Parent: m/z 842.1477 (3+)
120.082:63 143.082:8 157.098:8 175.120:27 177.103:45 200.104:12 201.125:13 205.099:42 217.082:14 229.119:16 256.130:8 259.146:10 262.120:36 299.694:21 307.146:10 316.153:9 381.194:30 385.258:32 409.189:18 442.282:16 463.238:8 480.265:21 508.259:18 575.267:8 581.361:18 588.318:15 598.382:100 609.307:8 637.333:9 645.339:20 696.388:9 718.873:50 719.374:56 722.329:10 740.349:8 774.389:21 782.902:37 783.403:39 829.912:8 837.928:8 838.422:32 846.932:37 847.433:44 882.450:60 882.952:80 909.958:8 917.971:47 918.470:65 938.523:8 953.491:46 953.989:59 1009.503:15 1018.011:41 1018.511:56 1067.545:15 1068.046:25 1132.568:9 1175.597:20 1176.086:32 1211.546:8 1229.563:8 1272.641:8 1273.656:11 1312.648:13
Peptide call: GFLVNQLRPLLPGSVC[+57.0215]LLDVSAR, weak
Neutral mass: 2523.421 Da
Fragment matches:
175.12,y1
1273.66,y12
637.33,y12++
205.10,b2
508.26,y9-NH3++
177.10,a2
120.08,Imm-F

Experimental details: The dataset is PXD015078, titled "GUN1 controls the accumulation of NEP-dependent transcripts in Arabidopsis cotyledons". In terms of species, the sample is from Arabidopsis thaliana. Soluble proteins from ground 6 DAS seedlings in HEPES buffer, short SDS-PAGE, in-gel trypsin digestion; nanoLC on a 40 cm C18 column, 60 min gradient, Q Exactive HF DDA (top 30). Conditions of this sample: strain: Col-0; genotype: wild type; material: seedlings (cotyledons); treatment: lincomycin; time: 6 days after sowing; extract: soluble protein fraction. Digestion enzyme: trypsin.